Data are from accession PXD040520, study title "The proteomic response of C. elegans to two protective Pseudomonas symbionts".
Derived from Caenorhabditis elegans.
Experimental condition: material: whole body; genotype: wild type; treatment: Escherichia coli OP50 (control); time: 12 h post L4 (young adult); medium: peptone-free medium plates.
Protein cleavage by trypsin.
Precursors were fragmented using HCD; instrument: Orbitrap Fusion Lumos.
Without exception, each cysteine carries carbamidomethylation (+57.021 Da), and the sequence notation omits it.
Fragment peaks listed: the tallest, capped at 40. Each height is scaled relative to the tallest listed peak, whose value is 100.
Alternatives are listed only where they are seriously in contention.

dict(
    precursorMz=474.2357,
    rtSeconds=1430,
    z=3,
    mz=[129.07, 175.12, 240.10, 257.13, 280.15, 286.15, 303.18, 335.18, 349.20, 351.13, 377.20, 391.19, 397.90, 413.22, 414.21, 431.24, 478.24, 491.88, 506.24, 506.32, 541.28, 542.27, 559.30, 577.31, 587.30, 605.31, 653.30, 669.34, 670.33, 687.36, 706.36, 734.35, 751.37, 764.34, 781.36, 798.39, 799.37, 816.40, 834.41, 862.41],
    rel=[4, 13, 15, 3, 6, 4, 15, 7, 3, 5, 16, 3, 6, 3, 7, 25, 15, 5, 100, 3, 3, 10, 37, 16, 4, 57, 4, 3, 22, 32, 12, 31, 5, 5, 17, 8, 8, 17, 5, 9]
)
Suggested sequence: RGYEVEQQQQR
Conf.: almost certain
Runners-up: none found
Mods: none; Error: -0.2 ppm; Share of listed intensity explained: 85%; Bond coverage: 8 of 10; From protein: Vitellogenin-2 (vit-2, P05690); Location: 1555-1565; Organism: Caenorhabditis elegans
Ions assigned:
506.24  b4
605.31  b5
559.30  y4
687.36  y5
734.35  b6
431.24  y3
670.33  y5-NH3
816.40  y6
377.20  b3
577.31  a5
478.24  a4
303.18  y2
175.12  y1
706.36  a6
542.27  y4-NH3
862.41  b7
799.37  y6-NH3
798.39  y6-H2O
414.21  y3-NH3
280.15  y4 2+
834.41  a7
286.15  y2-NH3
587.30  b5-H2O
349.20  a3
257.13  internal-QQ
541.28  y4-H2O